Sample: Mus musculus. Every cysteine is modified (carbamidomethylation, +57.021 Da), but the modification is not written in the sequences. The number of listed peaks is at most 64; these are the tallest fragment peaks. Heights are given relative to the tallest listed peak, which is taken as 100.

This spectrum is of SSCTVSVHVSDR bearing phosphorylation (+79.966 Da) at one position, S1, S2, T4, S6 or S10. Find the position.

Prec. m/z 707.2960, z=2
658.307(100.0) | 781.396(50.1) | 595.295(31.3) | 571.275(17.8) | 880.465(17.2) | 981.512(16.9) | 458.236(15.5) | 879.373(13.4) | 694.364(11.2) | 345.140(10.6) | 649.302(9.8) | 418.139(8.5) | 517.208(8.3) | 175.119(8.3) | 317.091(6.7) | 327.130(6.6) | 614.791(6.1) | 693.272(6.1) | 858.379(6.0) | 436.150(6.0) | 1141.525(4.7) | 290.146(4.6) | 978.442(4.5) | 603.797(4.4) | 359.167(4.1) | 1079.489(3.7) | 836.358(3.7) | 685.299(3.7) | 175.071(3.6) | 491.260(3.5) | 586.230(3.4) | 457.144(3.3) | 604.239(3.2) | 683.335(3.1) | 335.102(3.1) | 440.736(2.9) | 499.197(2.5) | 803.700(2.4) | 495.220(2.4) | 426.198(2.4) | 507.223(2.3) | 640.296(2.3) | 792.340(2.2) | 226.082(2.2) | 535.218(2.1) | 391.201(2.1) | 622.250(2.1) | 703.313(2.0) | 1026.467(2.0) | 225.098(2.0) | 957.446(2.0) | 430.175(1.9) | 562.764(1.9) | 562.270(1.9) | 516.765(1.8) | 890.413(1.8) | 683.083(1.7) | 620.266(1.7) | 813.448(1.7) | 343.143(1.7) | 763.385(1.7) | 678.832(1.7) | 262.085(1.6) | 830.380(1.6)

y3 at 457.144, y5 at 693.272 and b8 at 858.379 can be explained by S10 but not by S6. The evidence from y5 at 693.272, b8 at 858.379 and y7 at 879.373 fits S10 and not T4. There is a fit between y5 at 693.272, b8 at 858.379 and y7 at 879.373 and S10, and none between y5 at 693.272, b8 at 858.379 and y7 at 879.373 and S2. Position of the modification: S10. Written out: SSCTVSVHVS(+79.97)DR.

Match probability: 99%
Annotation:
175.071: b2
175.119: y1
262.085: int. CT
290.146: y2
317.091: b3-H2O
335.102: b3
359.167: y3-H3PO4
391.201: y7-H3PO4++
418.139: b4-H2O
436.150: b4
440.736: y8-H3PO4++
457.144: y3
458.236: y4-H3PO4
491.260: y9-H3PO4++
507.223: a5
517.208: b5-H2O
535.218: b5
571.275: y10-H3PO4++
595.295: y5-H3PO4
604.239: b6-H2O
614.791: y11-H3PO4++
620.266: y10++
622.250: b6
658.307: p-H3PO4++
693.272: y5
694.364: y6-H3PO4
703.313: b7-H2O
781.396: y7-H3PO4
792.340: y6
830.380: a8
858.379: b8
879.373: y7
880.465: y8-H3PO4
957.446: b9
978.442: y8
981.512: y9-H3PO4
1026.467: b10-H3PO4
1079.489: y9